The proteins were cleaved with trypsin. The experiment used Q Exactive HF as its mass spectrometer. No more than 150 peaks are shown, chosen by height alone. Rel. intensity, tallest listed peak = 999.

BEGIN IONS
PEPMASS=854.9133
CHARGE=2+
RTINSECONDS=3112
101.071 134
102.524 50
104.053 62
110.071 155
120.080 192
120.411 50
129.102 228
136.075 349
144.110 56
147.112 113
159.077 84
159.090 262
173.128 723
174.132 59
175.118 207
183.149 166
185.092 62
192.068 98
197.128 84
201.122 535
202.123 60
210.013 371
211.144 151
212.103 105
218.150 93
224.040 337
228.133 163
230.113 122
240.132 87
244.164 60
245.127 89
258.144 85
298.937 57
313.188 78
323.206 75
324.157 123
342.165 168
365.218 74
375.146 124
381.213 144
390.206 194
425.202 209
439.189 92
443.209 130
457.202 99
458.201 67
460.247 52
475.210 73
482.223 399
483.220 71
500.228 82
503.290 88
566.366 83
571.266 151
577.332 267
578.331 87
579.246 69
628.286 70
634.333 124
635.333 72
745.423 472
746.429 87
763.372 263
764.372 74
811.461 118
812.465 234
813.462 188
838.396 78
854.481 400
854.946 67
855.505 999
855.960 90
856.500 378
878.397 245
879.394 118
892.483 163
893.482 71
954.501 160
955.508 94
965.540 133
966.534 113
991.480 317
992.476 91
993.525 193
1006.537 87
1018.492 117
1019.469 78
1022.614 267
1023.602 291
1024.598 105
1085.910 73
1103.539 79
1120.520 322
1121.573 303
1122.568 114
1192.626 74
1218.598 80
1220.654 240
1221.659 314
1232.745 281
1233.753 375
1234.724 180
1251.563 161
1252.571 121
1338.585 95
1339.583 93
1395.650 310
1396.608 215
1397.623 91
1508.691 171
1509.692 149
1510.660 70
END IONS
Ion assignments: 173.128 a2, 201.122 b2, 1120.520 y9, 991.480 y8, 763.372 y6, 878.397 y7, 175.118 y1, 390.206 y3, 1508.691 y13, 1251.563 y10, 1509.692 y13 isotope, 101.071 Q immonium, 634.333 y5, 1252.571 y10 isotope, 879.394 y7 isotope, 1338.585 y11, 1339.583 y11 isotope, 992.476 y8 isotope, 503.290 y4, 240.132 int(LGS-H2O), 258.144 int(LGS), 764.372 y6 isotope, 635.333 y5 isotope, 104.053 M immonium, 174.132 a2 isotope
Proposed sequence: TVLGSMELDEMLSQR
ID confidence: firm, 98%
Other possibilities: none found
Calculated monoisotopic mass: 1707.8172 Da; Precursor mass error: -3.0 ppm; Matched intensity: 25%; Bonds covered: 11 of 14; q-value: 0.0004; Precursor neutral mass: 1707.812 Da